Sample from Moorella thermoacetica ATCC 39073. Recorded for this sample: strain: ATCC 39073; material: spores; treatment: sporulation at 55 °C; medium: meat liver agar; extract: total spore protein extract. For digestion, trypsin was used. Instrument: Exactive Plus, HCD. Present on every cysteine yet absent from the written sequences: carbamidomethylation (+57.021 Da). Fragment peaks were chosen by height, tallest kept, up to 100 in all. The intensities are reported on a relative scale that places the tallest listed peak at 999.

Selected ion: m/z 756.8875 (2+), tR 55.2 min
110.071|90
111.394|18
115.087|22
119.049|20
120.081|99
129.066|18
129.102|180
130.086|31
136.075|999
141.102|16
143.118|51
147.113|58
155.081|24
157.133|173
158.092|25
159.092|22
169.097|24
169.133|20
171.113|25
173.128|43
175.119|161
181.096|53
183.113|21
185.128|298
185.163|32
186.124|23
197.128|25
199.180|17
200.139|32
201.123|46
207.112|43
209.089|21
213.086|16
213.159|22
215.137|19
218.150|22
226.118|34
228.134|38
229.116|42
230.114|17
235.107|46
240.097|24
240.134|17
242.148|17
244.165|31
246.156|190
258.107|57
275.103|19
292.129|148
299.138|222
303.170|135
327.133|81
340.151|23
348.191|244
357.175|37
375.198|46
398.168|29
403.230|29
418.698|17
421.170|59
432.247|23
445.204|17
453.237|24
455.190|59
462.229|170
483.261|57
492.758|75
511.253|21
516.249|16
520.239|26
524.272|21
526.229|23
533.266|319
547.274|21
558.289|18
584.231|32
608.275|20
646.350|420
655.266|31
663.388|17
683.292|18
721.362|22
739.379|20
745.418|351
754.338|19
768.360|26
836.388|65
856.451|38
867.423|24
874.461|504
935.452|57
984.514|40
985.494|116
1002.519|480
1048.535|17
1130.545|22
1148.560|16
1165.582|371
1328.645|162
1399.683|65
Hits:
#1 IAYYQEVLASEAR | 99%
Modifications: none | Elemental formula: C68H105N17O22 | Calculated monoisotopic mass: 1511.7620 Da | Backbone bonds with an ion: 12 of 12 | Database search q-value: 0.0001 | Observed mass: 1511.760 Da
Marked peaks:
mz,ion
175.119,y1
246.156,y2
375.198,y3
462.229,y4
533.266,y5
646.350,y6
745.418,y7
874.461,y8
1002.519,y9
1165.582,y10
1328.645,y11
1399.683,y12
185.128,b2
348.191,b3
511.253,b4
768.360,b6
867.423,b7
158.092,y1-NH3
445.204,y4-NH3
856.451,y8-H2O
984.514,y9-H2O
985.494,y9-NH3
492.758,y9-H2O++
1148.560,y10-NH3
157.133,a2
483.261,a4
185.163,int VL-CO
201.123,int EV-CO
207.112,int AY-CO
213.159,int VL
229.116,int EV
230.114,int QE-CO
235.107,int AY
240.097,int QE-H2O
258.107,int QE
292.129,int YQ
299.138,int YY-CO
327.133,int YY
357.175,int QEV
398.168,int AYY
421.170,int YQE
455.190,int YYQ
520.239,int YQEV
526.229,int AYYQ
584.231,int YYQE
136.075,imm(Y)